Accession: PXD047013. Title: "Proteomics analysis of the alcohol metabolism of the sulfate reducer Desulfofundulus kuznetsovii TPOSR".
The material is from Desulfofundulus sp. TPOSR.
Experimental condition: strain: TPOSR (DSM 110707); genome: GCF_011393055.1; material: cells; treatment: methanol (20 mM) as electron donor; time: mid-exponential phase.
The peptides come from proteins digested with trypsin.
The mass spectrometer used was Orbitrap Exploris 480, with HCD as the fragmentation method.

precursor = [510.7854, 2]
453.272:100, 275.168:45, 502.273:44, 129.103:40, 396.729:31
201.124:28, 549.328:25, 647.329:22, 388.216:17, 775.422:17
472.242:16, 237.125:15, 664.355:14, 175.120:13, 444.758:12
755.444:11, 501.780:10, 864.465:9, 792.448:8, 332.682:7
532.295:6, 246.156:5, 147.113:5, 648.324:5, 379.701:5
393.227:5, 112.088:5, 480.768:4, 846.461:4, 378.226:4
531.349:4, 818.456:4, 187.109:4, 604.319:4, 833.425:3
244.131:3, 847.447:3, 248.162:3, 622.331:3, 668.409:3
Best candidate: DIKDFRAR
Estimated confidence: 99%
Close rivals: nothing close
Molecular formula: C44H73N15O13; Order taken from the database: F5-R6
Peak annotations:
453.272:100 "y(7)^2", 275.168:45 "y(4)^2", 502.273:44 "parent-17^2", 129.103:40 "none", 396.729:31 "y(6)^2"
201.124:28 "a(2)", 549.328:25 "y(4)", 647.329:22 "y(5)-17", 388.216:17 "none", 775.422:17 "none"
472.242:16 "b(4)", 237.125:15 "none", 664.355:14 "y(5)", 175.120:13 "y(1)", 444.758:12 "y(7)-17^2"
755.444:11 "none", 501.780:10 "parent-18^2", 864.465:9 "none", 792.448:8 "y(6)", 332.682:7 "y(5)^2"
532.295:6 "none", 246.156:5 "y(2)", 147.113:5 "none", 648.324:5 "none", 379.701:5 "b(6)-17^2"
393.227:5 "none", 112.088:5 "imm. R-17", 480.768:4 "none", 846.461:4 "none", 378.226:4 "none"
531.349:4 "none", 818.456:4 "none", 187.109:4 "none", 604.319:4 "none", 833.425:3 "none"
244.131:3 "internal KD", 847.447:3 "none", 248.162:3 "none", 622.331:3 "none", 668.409:3 "none"